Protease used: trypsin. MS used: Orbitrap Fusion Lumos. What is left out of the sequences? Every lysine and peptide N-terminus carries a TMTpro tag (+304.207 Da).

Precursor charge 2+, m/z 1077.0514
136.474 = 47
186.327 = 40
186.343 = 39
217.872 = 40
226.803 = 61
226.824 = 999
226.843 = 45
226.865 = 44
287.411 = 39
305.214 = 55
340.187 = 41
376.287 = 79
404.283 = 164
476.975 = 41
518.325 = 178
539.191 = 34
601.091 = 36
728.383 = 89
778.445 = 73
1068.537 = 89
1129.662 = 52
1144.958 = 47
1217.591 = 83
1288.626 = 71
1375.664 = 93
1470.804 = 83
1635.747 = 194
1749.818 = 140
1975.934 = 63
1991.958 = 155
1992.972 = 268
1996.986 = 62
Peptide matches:
  VNPYSAGMGLMPGHVYR (confidence 90%)
Modifications: only the fixed ones
Formula: C90[13C]7H150N24[15N]2O25S2
Theoretical neutral mass: 2152.0882 Da
Mass error: +0.0 ppm
Intensity explained: 31%
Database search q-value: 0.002
Residues the ladder does not order: P3-Y4, G7-M11, P12-R17
Ion assignments: whole tag (305.214), a1 (376.287), b1 (404.283), b2 (518.325), y6 (728.383), b4 (778.445), prec-NH3^2 (1068.537), y11 (1217.591), y12 (1288.626), y13 (1375.664), y16 (1749.818)